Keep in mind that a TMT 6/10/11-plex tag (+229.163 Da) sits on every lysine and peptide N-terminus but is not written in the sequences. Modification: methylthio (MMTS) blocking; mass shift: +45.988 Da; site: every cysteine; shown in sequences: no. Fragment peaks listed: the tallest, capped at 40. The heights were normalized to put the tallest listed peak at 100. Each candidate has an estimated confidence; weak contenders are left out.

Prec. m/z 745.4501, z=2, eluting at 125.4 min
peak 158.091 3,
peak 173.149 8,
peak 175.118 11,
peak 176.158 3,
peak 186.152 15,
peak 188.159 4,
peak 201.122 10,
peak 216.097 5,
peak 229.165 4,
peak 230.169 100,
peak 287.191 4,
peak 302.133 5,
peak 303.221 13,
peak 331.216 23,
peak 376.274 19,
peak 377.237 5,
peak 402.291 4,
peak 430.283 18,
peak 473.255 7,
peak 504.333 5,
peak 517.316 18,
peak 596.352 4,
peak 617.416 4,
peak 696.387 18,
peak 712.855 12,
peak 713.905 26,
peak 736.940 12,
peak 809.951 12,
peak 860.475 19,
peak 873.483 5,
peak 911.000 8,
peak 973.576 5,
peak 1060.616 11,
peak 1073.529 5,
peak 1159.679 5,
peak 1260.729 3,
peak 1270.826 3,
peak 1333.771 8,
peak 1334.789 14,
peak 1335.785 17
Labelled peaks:
y1 +K 376.274
y2 +Q 504.333
y3 +I 617.416
y6 +INE 973.576
y7 +S 1060.616
y8 +V 1159.679
b1 +T 331.216
b2 +V 430.283
b3 +S 517.316
b6 +INE 873.483
a1 303.221
a2 402.291
prec-NH3^2+ 736.940
tag ion 230.169
Possible sequences:
1. TVSINEIQK | 0.99
PTMs: only the fixed ones
Elemental formula: C60[13C]8H118N14[15N]2O20
Precursor error: -4.1 ppm
Cleavages seen: 6 of 8
From protein: Xin actin-binding repeat-containing protein 2 (Xirp2, Q71LX6)
Position in protein: 1208-1216
Species: Rattus norvegicus
Neutral mass: 1488.886 Da

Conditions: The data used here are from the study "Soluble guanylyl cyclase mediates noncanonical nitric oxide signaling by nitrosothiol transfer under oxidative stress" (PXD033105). Species listed for the study: Mus musculus and Rattus norvegicus. Enzyme used for proteolysis: trypsin. The experiment used Q Exactive HF as its mass spectrometer.